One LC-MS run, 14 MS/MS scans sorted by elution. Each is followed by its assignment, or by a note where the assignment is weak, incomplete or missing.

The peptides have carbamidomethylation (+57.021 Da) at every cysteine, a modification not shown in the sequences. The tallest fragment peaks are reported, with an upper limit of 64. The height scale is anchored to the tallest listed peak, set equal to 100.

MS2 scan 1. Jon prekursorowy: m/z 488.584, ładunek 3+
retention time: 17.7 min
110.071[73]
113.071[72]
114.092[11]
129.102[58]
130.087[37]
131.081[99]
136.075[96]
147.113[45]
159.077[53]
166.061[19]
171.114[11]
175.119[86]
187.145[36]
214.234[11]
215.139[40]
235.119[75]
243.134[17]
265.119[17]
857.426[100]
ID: no confident match
Observed mass: 1462.730 Da

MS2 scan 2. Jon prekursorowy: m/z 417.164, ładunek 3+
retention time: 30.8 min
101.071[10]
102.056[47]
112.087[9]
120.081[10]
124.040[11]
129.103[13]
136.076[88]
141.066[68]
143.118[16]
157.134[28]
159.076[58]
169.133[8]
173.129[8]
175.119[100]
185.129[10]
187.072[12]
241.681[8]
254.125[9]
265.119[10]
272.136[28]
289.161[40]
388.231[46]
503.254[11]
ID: unidentified
Observed mass: 1248.470 Da

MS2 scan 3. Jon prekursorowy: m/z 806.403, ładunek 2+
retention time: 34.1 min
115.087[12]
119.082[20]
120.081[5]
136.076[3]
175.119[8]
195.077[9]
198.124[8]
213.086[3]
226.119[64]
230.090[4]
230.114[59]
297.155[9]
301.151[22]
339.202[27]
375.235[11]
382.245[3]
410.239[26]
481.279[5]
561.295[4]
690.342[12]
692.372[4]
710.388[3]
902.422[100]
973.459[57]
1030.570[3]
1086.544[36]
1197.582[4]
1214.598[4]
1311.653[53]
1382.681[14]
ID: unassigned
Observed mass: 1610.791 Da

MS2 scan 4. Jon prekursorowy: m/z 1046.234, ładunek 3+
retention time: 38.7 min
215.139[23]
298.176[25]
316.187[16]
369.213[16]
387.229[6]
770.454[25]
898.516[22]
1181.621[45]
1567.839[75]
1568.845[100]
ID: TLPSVATADTLASVLQSLEVGARDGDPIALR (uncertain, 60%)
Observed mass: 3135.680 Da
Identified fragments: [(215.139, "b2"), (298.176, "internal-LPS"), (1568.845, "b16")]

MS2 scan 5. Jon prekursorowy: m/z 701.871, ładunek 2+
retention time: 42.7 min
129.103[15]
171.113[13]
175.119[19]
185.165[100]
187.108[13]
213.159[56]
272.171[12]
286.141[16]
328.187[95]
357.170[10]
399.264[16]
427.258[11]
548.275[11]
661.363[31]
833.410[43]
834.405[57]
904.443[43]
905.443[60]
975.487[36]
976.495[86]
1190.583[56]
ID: none found
Observed mass: 1401.727 Da
Part of the spectrum fits: VIDVAAGDLGSSAAR (2+), giving y1 175.119, b2 213.159, b3 328.187, b4 427.258, y6 548.275, y7 661.363, y9 833.410, y10 904.443, y11 975.487

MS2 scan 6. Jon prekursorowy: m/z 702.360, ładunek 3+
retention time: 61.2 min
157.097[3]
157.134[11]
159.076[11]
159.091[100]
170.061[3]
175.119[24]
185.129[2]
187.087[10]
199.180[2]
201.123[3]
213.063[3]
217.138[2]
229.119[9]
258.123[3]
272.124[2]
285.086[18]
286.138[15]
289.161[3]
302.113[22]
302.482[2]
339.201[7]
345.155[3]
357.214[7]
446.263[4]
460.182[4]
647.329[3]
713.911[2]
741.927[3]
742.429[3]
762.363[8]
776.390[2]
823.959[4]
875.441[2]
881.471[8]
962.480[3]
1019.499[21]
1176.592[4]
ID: no peptide assigned
Observed mass: 2104.058 Da

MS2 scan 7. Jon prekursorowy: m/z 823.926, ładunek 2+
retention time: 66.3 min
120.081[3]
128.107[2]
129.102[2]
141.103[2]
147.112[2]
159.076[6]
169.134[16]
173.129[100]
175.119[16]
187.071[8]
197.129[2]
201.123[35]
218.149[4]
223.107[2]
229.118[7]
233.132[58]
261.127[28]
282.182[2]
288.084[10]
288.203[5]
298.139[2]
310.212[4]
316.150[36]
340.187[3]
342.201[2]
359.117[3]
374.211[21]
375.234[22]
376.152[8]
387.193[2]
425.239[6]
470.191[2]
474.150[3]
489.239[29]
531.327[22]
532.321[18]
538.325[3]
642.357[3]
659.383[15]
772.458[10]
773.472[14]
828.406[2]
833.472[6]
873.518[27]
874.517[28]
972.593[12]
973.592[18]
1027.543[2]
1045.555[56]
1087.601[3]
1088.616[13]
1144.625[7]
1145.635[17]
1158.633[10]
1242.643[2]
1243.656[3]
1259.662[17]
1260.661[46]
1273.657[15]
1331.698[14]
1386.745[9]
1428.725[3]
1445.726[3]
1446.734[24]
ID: no confident match
Observed mass: 1645.837 Da
Part of the spectrum fits: M[Oxidation]IIDLPDTTVSQVAK (2+), giving y1 147.112, y2 218.149, b2 261.127, b3 374.211, b4 489.239, y8 833.472, y10 1045.555, y11 1158.633, y12 1273.657, y13 1386.745

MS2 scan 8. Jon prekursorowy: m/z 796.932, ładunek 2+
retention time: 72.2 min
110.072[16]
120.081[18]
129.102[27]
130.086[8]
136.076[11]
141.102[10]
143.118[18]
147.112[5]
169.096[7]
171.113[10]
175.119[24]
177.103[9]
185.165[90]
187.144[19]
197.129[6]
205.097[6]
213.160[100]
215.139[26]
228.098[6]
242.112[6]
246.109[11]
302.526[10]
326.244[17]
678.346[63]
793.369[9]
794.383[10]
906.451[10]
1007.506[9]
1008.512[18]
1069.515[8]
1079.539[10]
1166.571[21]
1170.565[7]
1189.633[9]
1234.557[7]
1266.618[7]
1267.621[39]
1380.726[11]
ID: VIITSATIDPESFAK isolated at M+1 (probable, 90%)
Formula: C72H118N16O24
Observed mass: 1591.849 Da (M+1 peak)
Identified fragments: [(120.081, "imm. F"), (129.102, "y1-H2O"), (130.086, "y1-NH3"), (147.112, "y1"), (185.165, "a2"), (187.144, "internal-IT-CO"), (197.129, "internal-IT-H2O"), (213.160, "b2"), (215.139, "internal-IT"), (326.244, "b3"), (678.346, "y6"), (793.369, "y7"), (906.451, "y8"), (1007.506, "y9"), (1008.512, "y9 isotope"), (1266.618, "y12"), (1267.621, "y12 isotope")]

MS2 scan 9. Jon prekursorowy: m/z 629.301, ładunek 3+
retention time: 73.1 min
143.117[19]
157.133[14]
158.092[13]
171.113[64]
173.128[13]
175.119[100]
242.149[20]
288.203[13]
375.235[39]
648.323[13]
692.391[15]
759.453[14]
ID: unassigned
Observed mass: 1884.881 Da

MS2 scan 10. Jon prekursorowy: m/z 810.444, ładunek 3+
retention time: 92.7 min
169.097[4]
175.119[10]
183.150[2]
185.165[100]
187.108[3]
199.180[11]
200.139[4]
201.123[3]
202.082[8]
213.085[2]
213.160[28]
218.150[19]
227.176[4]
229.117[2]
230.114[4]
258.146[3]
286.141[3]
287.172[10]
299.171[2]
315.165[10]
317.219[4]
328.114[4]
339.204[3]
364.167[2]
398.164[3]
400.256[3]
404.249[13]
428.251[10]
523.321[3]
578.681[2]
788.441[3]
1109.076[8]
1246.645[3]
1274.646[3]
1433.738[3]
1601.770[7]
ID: no peptide assigned
Observed mass: 2428.310 Da

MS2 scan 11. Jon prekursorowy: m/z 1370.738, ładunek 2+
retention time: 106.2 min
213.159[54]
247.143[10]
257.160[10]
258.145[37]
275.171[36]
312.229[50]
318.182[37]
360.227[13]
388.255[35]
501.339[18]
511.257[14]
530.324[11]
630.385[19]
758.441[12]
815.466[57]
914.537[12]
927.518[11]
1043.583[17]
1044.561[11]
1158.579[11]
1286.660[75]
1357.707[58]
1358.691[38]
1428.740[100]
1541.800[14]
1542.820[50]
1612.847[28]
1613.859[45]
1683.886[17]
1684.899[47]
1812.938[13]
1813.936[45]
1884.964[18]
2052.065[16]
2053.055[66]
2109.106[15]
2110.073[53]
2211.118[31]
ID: not identified
Observed mass: 2739.461 Da
Part of the spectrum fits: VIVFATGPAAEAAIAAGADEVGGAELIQK (2+), giving b2 213.159, y2 275.171, b3 312.229, y3 388.255, y4 501.339, y5 630.385, y7 758.441, y8 815.466, y13 1286.660, y15 1428.740, y17 1612.847, y18 1683.886, y19 1812.938, y22 2052.065, b24 2110.073

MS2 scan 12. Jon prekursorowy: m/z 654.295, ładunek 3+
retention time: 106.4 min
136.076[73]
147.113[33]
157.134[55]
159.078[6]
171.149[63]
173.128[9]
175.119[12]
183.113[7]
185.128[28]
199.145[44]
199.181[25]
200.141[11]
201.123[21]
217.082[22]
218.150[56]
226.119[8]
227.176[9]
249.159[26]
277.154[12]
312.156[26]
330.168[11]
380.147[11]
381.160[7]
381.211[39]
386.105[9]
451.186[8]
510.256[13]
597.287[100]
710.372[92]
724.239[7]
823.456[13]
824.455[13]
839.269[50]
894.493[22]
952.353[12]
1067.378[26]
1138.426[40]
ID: not identified
Observed mass: 1959.863 Da

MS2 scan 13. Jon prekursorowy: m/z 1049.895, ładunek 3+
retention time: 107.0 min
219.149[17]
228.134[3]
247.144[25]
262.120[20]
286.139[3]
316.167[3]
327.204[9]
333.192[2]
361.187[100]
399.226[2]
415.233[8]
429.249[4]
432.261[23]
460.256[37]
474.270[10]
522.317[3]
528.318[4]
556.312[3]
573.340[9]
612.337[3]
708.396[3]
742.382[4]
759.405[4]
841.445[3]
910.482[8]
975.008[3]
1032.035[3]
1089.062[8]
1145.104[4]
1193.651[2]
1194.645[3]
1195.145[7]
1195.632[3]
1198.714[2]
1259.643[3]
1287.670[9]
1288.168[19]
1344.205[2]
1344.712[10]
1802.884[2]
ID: no reliable match
Observed mass: 3146.663 Da
Part of the spectrum fits: VFNVIGEVLNLEPGETIEVTERWPIHR (3+), giving b2 247.144, b3 361.187, b4 460.256, y4 522.317, b5 573.340, y5 708.396, b7 759.405, y9 1193.651

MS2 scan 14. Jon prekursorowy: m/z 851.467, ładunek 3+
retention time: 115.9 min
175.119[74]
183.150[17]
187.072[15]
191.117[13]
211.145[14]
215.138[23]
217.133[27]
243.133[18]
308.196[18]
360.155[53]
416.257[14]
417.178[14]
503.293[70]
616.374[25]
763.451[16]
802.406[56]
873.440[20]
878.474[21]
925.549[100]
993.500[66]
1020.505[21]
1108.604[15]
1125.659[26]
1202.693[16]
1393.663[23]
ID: not identified
Observed mass: 2551.379 Da
Part of the spectrum fits: TGQESGNPAAVFDGDLDDFISAGIR (3+), giving y1 175.119, y5 503.293, y6 616.374, y7 763.451, y8 878.474, y9 993.500, y13 1393.663

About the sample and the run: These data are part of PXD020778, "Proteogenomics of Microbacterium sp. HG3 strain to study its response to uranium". The sample was sourced from Microbacterium sp. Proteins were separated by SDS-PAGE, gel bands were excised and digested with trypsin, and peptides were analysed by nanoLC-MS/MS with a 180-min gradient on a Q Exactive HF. Sample details: strain: HG3. Peptides were produced with trypsin as the protease. What were the spectra measured on? Q Exactive HF.